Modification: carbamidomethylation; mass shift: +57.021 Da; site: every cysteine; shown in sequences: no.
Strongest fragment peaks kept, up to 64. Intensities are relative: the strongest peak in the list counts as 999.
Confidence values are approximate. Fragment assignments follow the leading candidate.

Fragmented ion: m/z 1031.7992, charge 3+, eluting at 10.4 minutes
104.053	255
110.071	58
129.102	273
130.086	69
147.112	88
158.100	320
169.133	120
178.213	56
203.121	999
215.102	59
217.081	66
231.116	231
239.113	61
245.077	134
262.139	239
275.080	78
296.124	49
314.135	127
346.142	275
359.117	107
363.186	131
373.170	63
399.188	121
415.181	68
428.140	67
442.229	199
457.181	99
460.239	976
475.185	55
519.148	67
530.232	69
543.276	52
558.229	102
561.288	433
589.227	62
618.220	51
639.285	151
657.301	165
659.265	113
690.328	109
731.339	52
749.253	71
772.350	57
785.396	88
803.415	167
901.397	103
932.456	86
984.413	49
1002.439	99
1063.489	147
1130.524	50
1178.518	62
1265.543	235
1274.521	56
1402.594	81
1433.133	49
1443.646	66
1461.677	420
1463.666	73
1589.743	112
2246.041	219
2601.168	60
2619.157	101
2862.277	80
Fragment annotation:
147.112 y1 +K
262.139 y2 +D
363.186 y3 +T
460.239 y4 +P
561.288 y5 +T
690.328 y6 +E
803.415 y7 +L
932.456 y8 +E
1063.489 y9 +M
1178.518 y10 +D
1265.543 y11 +S
1461.677 y13 +PV
731.339 y13^2
1589.743 y14 +K
2246.041 y20
2619.157 y23 +NCV
231.116 b2 +MV
346.142 b3 +D
475.185 b4 +E
589.227 b5 +N
749.253 b6 +C
129.102 y1-18
130.086 y1-17
442.229 y4-18
543.276 y5-18
785.396 y7-18
1443.646 y13-18
2601.168 y23-18
457.181 b4-18
203.121 a2
215.102 internal-VD
217.081 internal-TD
239.113 internal-HT
245.077 internal-DE
275.080 internal-NC
296.124 internal-PTD-18
314.135 internal-PTD
359.117 internal-DEN
399.188 internal-PVSD
415.181 internal-TPTD
519.148 internal-DENC
659.265 internal-PVSDME
104.053 M immonium
110.071 H immonium
Best hit: MVDENCVGFDHTVKPVSDMELETPTDK
P(correct): 99%
Modifications: only the fixed ones | Mass error: -0.6 ppm | Matched intensity: 80% | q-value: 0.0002 | Neutral mass: 3092.376 Da | Order not shown by the fragments: M1-V2, G8-V13, P15-V16

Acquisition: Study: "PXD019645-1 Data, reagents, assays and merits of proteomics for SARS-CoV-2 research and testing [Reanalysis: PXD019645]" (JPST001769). Protease used: trypsin. The experiment used Orbitrap Fusion Lumos as its mass spectrometer.